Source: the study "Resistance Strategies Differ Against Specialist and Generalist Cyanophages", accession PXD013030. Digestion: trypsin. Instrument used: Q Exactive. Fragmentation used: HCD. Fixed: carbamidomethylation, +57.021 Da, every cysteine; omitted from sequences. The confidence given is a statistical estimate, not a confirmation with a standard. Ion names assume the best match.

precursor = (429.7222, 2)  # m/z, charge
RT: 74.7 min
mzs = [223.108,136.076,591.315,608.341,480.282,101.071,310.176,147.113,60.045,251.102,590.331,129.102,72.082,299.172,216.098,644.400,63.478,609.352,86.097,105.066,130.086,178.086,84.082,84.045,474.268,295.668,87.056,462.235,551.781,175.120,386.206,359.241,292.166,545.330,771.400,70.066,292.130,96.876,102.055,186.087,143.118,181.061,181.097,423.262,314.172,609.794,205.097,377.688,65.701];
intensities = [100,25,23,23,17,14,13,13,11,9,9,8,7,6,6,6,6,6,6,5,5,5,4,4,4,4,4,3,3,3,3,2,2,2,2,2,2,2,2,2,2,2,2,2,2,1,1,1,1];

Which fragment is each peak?
147.113 [y1], 310.176 [y2], 423.262 [y3], 480.282 [y4], 608.341 [y5], 771.400 [y6], 386.206 [y6++], 251.102 [b2], 129.102 [y1-H2O], 130.086 [y1-NH3], 292.166 [y2-H2O], 591.315 [y5-NH3], 377.688 [y6-NH3++], 60.045 [a1], 223.108 [a2], 186.087 [internal-QG], 292.130 [internal-YQ], 299.172 [internal-QGL], 462.235 [internal-YQGL], 84.045 [immonium Q-NH3], 84.082 [immonium K-NH3], 86.097 [immonium L/I], 101.071 [immonium Q], 136.076 [immonium Y]

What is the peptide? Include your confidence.
- SYQGLYK (99%)

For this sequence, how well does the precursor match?
With a calculated m/z of 429.7214, the error comes to +1.8 ppm.

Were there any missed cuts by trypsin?
Missed cleavages: none.

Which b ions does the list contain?
b2.

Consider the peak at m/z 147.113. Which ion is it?
Peak at m/z 147.113, assigned y1: the last residue (K), charge 1+.